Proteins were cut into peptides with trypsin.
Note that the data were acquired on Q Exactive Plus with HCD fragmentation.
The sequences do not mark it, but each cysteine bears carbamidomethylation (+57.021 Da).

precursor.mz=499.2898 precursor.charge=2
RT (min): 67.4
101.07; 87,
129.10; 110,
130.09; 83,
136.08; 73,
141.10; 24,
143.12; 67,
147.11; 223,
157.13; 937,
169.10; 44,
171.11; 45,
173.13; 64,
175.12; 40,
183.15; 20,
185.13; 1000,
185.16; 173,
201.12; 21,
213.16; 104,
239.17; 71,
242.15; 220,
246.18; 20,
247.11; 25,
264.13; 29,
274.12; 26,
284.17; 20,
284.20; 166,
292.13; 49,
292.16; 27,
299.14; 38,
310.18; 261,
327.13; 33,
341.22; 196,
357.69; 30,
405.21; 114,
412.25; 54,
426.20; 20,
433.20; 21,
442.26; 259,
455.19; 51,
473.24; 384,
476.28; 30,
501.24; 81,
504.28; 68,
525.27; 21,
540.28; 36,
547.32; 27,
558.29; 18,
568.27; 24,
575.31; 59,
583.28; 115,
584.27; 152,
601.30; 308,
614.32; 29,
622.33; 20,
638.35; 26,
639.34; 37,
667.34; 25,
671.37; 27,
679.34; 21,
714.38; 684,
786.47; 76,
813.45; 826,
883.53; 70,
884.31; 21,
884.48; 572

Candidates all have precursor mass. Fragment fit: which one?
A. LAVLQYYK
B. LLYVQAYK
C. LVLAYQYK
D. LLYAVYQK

A, peptide LAVLQYYK. Matched b and y ion counts: 10 for A, 3 for B, 5 for C and 2 for D.

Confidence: high, 99%
Assignments: Imm-Q at 101.07; y1-18 at 129.10; y1-17 at 130.09; Imm-Y at 136.08; int. AV-28 at 143.12; y1 at 147.11; a2 at 157.13; int. AV at 171.11; b2 at 185.13; int. VL-28 at 185.16; int. VL at 213.16; int. LQ at 242.15; int. QY-28 at 264.13; b3 at 284.20; int. QY at 292.13; y2-18 at 292.16; int. YY-28 at 299.14; y2 at 310.18; int. YY at 327.13; int. VLQ at 341.22; y5(2+) at 357.69; int. LQY at 405.21; int. AVLQ at 412.25; int. QYY at 455.19; y3 at 473.24; int. VLQY at 504.28; int. LQYY at 568.27; y4-18 at 583.28; y4-17 at 584.27; y4 at 601.30; b6-17 at 671.37; y5 at 714.38; y6 at 813.45; y7 at 884.48